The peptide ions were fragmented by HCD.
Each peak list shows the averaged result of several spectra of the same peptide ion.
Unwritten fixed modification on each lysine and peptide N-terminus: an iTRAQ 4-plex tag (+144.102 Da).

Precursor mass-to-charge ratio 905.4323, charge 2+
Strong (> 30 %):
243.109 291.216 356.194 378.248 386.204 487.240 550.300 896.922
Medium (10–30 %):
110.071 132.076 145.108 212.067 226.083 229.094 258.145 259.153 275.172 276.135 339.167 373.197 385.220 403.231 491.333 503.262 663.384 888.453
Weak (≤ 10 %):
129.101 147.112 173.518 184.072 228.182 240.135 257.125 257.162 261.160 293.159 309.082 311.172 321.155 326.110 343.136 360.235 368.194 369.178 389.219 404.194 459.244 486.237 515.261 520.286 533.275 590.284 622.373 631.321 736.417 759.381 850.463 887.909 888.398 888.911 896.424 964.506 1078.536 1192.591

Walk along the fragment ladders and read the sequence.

The precursor ion at m/z 905.4323 carries charge 2+, so its neutral mass is 1808.850 Da.

Take water plus a proton (19.018) as the start and read the y series from the C-terminus:
y1 291.216: +272.198 = K(+144.10)
y2 378.248: +87.032 = S
y3 491.333: +113.085 = L/I
y4 622.373: +131.040 = M
y5 736.417: +114.044 = N
y6 850.463: +114.046 = N
y7 964.506: +114.043 = N
y9 1192.591: +228.085 = a gap consistent with M + P, or N + N
Last y ion to MH+: 617.27 = a gap, not read here

b ladder from the N-terminus, baseline proton = 1.007:
b1 259.153: +258.146 = N with the terminal +144.10
b2 373.197: +114.044 = N
b3 487.240: +114.043 = N

b 487.240 plus y 1192.591 differs from the neutral mass plus two protons by 131.03 = M

What the steps support is NNNM(228.085 Da)NNNMLSK; they leave the rest open. Read L as L or I.

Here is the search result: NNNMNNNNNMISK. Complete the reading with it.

228.085 Da is NN, whose residues add up to 228.086.
Whole peptide: calculated 1808.850 Da, measured 1808.850.

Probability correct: 0.99
Fragment annotation: 378.248 is y2; 896.922 is precursor-NH3++; 487.240 is b3; 291.216 is y1; 491.333 is y3; 259.153 is b1; 145.108 is tag ion; 373.197 is b2; 622.373 is y4; 896.424 is precursor-H2O++; 459.244 is a3; 736.417 is y5; 850.463 is y6; 343.136 is int(NNN); 1192.591 is y9; 964.506 is y7; 360.235 is y2-H2O